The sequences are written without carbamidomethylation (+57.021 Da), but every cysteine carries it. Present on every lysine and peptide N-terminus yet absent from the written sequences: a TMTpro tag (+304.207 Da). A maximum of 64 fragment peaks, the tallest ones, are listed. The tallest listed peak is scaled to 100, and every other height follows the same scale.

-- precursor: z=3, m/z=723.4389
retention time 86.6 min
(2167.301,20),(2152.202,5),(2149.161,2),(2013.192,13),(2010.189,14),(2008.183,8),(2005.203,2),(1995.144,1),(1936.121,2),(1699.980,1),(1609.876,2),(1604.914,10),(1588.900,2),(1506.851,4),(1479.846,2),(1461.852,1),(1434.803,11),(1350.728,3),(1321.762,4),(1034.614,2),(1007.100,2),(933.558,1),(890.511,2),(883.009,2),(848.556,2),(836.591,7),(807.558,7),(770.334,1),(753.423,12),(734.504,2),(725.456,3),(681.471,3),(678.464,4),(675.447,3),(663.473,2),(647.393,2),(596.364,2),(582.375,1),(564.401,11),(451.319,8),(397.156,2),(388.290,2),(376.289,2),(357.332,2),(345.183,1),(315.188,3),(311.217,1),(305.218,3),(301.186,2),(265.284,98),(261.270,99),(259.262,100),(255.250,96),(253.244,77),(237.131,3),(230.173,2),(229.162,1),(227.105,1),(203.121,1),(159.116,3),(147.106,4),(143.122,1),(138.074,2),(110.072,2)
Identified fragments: y1 +K = 451.319, y2 +L = 564.401, y3 +V = 663.473, y4 +A = 734.504, y5 +N = 848.556, y10^2 = 883.009, b2 +VK = 836.591, b5^2 +PEE = 596.364, b7 +EN = 1434.803, b8^2 +A = 753.423, b9 +V = 1604.914, b10-H2O = 1699.980, a1 = 376.289
Best hit: VKPEEENAVLK
Confidence in the match: probable
Chemical formula: C79[13C]21H169N17[15N]6O28
Theoretical neutral mass: 2167.3034 Da
Matched intensity: 10%
Precursor neutral mass: 2167.295 Da
Residues whose order the peaks leave open: P3-E5

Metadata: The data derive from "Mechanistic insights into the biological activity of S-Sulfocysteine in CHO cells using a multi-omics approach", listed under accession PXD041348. Sample species: Cricetulus griseus. The sample: run type: fraction series; strain: CHO-K1 GS; material: cells; extract: tryptic peptides, high pH reversed-phase fraction; fraction: fraction 3. Digested with trypsin. MS used: timsTOF Pro.